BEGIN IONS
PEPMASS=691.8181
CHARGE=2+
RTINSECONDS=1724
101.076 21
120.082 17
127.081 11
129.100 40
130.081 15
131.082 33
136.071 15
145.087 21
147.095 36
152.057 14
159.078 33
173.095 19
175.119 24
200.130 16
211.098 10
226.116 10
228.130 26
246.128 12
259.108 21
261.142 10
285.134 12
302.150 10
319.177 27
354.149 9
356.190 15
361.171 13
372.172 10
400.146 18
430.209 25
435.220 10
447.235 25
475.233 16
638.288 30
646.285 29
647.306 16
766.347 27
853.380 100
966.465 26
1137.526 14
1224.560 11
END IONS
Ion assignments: 853.380 is y_7, 131.082 is a_2, 159.078 is b_2, 638.288 is y_5, 766.347 is y_6, 966.465 is y_8, 175.119 is y_1, 400.146 is b_5-NH3, 1137.526 is y_10, 1224.560 is y_11
Sequence: SASGNLSQYNGER 0.99
Mods: none; Theoretical neutral mass: 1381.6222 Da; Matched intensity: 37%; Bonds covered: 7 of 12; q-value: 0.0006; Stretches of unproven order: S1-A2, G4-N5, Y9-E12

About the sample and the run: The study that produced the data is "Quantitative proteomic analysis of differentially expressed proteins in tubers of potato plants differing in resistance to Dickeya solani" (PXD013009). The material is from Solanum tuberosum. Sample conditions: material: tuber tissue. Proteins were digested with trypsin. The mass spectrometer was Q Exactive.